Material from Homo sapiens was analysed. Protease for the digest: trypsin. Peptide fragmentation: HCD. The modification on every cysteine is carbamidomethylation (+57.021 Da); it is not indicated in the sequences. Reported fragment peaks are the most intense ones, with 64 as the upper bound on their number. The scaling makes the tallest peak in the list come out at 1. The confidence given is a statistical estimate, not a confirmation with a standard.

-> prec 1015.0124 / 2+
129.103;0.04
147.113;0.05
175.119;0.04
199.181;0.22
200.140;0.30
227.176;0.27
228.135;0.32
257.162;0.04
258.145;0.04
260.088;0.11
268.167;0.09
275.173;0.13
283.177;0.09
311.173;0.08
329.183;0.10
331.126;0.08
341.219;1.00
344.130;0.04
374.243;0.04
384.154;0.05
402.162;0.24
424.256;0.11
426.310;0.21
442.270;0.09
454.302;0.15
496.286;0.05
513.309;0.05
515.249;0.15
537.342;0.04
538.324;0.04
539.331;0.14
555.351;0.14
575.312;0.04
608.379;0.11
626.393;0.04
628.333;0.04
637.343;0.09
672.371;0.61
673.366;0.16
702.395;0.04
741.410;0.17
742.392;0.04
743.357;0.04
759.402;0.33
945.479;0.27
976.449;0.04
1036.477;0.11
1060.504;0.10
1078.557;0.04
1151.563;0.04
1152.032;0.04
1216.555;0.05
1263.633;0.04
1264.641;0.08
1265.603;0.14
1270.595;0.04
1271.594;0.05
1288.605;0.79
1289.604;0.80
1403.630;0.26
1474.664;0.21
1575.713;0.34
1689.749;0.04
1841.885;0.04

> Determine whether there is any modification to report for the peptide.
No modifications to list.

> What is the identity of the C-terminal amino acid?
Residue: lysine (K).

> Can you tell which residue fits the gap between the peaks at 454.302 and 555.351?
gap=101.049; residue=threonine (T); residue mass=101.048

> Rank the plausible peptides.
LLNITADPMDWSPSNVQK (confidence 0.99)

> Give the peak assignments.
129.103: y1-H2O, 147.113: y1, 199.181: a2, 200.140: internal-LN-CO, 227.176: b2, 228.135: internal-LN, 257.162: y2-H2O, 258.145: y2-NH3, 275.173: y2, 311.173: internal-NIT-H2O, 329.183: internal-NIT, 341.219: b3, 344.130: internal-DPM, 374.243: y3, 426.310: a4, 442.270: internal-LNIT, 454.302: b4, 537.342: b5-H2O, 538.324: b5-NH3, 555.351: b5, 575.312: y5, 608.379: b6-H2O, 626.393: b6, 672.371: y6, 741.410: b7, 759.402: y7, 945.479: y8, 1060.504: y9, 1288.605: y11, 1289.604: y11 13C, 1403.630: y12, 1474.664: y13, 1575.713: y14